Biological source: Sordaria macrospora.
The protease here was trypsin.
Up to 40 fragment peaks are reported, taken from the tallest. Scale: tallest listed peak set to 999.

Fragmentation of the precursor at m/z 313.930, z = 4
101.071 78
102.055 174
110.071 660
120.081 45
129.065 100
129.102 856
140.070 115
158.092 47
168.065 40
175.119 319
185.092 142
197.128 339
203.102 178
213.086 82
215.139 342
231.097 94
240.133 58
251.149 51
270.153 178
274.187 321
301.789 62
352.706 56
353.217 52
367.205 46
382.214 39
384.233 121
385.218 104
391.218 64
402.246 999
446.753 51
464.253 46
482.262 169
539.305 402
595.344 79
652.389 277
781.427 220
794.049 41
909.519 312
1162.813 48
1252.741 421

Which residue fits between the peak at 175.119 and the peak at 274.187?
The spacing of 99.068 matches valine (V), whose residue mass is 99.068.

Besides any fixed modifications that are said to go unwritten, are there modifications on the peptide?
No, none.

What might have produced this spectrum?
TEIKELHQVR 99%

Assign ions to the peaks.
101.07 (immonium Q), 102.06 (immonium E), 110.07 (immonium H), 158.09 (y_1-NH3), 175.12 (y_1), 203.10 (a_2), 213.09 (b_2-H2O), 231.10 (b_2), 251.15 (internal LH), 270.15 (y_4^2+), 274.19 (y_2), 382.21 (y_6-H2O^2+), 384.23 (y_3-H2O), 385.22 (y_3-NH3), 391.22 (y_6^2+), 402.25 (y_3), 446.75 (y_7-NH3^2+), 539.31 (y_4), 652.39 (y_5), 781.43 (y_6), 909.52 (y_7)

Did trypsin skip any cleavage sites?
1, namely after K4.